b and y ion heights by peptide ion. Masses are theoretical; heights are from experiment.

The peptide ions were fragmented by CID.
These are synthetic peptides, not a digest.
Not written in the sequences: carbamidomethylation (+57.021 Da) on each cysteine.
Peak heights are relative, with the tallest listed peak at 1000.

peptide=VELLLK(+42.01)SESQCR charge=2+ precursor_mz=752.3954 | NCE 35
BEGIN PEAKS
229.118:40 = b2
335.150:250 = y2
342.202:120 = b3
455.286:130 = b4
463.208:200 = y3
468.714:20 = y7(2+)
525.256:40 = y8(2+)
550.240:540 = y4
568.370:180 = b5
581.798:90 = y9(2+)
585.324:10 = b10(2+)
638.340:240 = y10(2+)
679.283:280 = y5
702.861:10 = y11(2+)
738.476:660 = b6
766.315:1000 = y6
825.508:130 = b7
936.420:670 = y7
954.551:260 = b8
1041.583:120 = b9
1049.504:400 = y8
1162.589:140 = y9
1169.641:190 = b10
1275.673:30 = y10
1329.672:110 = b11
END PEAKS

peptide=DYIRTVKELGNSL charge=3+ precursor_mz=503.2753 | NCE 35
BEGIN PEAKS
219.134:30 = y2
279.098:90 = b2
374.703:130 = b6(2+)
380.714:20 = y7(2+)
390.198:50 = y4
392.182:20 = b3
430.248:20 = y8(2+)
438.751:90 = b7(2+)
548.283:10 = b4
558.822:20 = y10(2+)
559.814:90 = b9(2+)
588.325:30 = b10(2+)
615.364:170 = y11(2+)
632.325:40 = y6
645.346:310 = b11(2+)
649.330:30 = b5
688.862:1000 = b12(2+)
748.399:50 = b6
760.420:60 = y7
END PEAKS

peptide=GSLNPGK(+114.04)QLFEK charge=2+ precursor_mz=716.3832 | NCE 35
BEGIN PEAKS
258.145:40 = b3
276.155:30 = y2
372.188:110 = b4
423.224:140 = y3
469.241:20 = b5
482.267:70 = y7(2+)
526.262:20 = b6
530.793:760 = y8(2+)
536.308:100 = y4
578.809:150 = b10(2+)
587.814:480 = y9(2+)
643.330:50 = b11(2+)
644.356:170 = y10(2+)
664.366:160 = y5
687.872:150 = y11(2+)
768.400:80 = b7
896.458:50 = b8
906.504:50 = y6
963.526:70 = y7
1009.543:80 = b9
1060.579:1000 = y8
1156.611:60 = b10
1174.621:80 = y9
1285.654:60 = b11
END PEAKS

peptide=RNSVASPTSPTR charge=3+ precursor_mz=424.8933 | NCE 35
BEGIN PEAKS
229.130:65 = b4(2+)
230.629:32 = y4(2+)
264.648:65 = b5(2+)
308.164:258 = b6(2+)
329.680:774 = y6(2+)
373.219:452 = y3
407.214:290 = b8(2+)
408.714:452 = y8(2+)
450.730:97 = b9(2+)
457.252:194 = b4
458.248:32 = y9(2+)
460.251:161 = y4
528.289:516 = b5
561.299:97 = y5
615.321:1000 = b6
658.352:194 = y6
END PEAKS

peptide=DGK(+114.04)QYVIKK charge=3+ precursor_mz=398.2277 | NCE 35
BEGIN PEAKS
147.113:43 = y1
173.056:21 = b2
194.650:11 = y3(2+)
208.100:11 = b3(2+)
244.184:43 = y4(2+)
272.130:43 = b4(2+)
275.208:32 = y2
325.715:74 = y5(2+)
353.661:53 = b5(2+)
388.292:372 = y3
389.745:319 = y6(2+)
403.196:21 = b6(2+)
415.194:32 = b3
459.738:21 = b7(2+)
487.360:192 = y4
510.814:255 = y7(2+)
523.785:64 = b8(2+)
539.324:1000 = y8(2+)
543.252:32 = b4
650.424:74 = y5
706.315:53 = b5
805.384:21 = b6
918.468:21 = b7
END PEAKS

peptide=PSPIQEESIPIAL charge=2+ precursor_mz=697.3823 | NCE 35
BEGIN PEAKS
282.145:50 = b3
395.229:30 = b4
413.276:680 = y4
523.287:40 = b5
526.360:50 = y5
613.392:80 = y6
652.330:110 = b6
742.435:60 = y7
781.373:80 = b7
868.405:50 = b8
871.477:40 = y8
981.489:1000 = b9
999.536:20 = y9
1191.626:50 = b11
END PEAKS